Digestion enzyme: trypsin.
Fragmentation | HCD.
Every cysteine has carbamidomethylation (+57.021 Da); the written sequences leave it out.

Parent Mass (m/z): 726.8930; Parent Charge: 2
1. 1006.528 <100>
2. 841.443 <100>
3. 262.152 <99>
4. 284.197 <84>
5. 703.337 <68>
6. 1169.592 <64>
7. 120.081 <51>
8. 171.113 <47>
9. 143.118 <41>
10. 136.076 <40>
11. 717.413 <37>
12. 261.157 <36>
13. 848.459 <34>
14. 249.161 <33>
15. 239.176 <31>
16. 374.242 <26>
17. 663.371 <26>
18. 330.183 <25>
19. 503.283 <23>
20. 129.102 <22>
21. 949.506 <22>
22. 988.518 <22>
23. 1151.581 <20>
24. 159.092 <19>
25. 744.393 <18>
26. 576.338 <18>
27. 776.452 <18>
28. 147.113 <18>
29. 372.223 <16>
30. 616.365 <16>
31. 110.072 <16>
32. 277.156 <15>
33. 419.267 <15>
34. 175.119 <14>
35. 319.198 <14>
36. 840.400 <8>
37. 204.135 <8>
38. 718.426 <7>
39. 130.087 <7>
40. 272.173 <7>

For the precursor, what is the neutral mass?
With 1.00728 as the proton mass, (m/z − 1.00728) × 2 = 1451.771 Da.

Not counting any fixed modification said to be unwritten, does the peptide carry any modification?
Nope.

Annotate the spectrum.
129.102 y1-H2O, 130.087 y1-NH3, 136.076 immonium Y, 143.118 a2, 147.113 y1, 171.113 b2, 204.135 y2, 249.161 internal LY-CO, 261.157 y3, 277.156 internal LY, 284.197 b3, 374.242 y4, 503.283 y5, 616.365 y6, 717.413 y7, 848.459 y8, 949.506 y9, 988.518 y10-H2O, 1006.528 y10, 1151.581 y11-H2O, 1169.592 y11

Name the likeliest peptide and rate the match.
1. GILYGTMTLELGGK [99%]

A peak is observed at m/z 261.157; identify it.
At m/z 261.157 the ion is y3, which denotes the last 3 residues (GGK), charge 1+.

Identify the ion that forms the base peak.
The annotation at m/z 1006.528 is y10, which stands for the last 10 residues (GTMTLELGGK), charge 1+.

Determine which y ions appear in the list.
y1, y2, y3, y4, y5, y6, y7, y8, y9, y10 and y11.